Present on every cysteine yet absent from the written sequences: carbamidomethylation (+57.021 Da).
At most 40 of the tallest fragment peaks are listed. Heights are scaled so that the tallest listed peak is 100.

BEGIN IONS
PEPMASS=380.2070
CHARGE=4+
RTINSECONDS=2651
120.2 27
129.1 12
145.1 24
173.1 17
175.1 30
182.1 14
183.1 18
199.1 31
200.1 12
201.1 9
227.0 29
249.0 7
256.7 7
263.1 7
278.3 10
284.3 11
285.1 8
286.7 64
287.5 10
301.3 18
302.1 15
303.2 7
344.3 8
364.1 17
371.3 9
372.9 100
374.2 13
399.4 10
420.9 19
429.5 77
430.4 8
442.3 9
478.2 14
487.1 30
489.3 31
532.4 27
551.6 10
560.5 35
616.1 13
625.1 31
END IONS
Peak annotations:
- 175.1: y1
- 344.3: y5++
- 372.9: y6++
- 249.0: y6+++
- 429.5: y7++
- 487.1: y8++
- 560.5: y9++
- 625.1: y10++
- 173.1: b2
- 442.3: y3-NH3
- 145.1: a2
- 286.7: y7+++ or y4++
- 120.2: Imm-F
Candidates, best first:
* ATPEFDLGDIKRR | 98%
PTMs: none
Theoretical neutral mass: 1516.7998 Da
Precursor error: -0.6 ppm
Precursor neutral mass: 1516.799 Da
Residues whose order the peaks leave open: A1-T2, D9-R12

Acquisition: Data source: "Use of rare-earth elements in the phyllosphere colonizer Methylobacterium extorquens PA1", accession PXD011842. The sample analysed here came from Methylorubrum extorquens PA1. Conditions of this sample: strain: PA1; material: bacterial cells. Peptides were generated by digestion with trypsin. Instrument: Orbitrap Fusion; fragmentation: HCD. The fragment scans are low resolution (about ±0.5 m/z).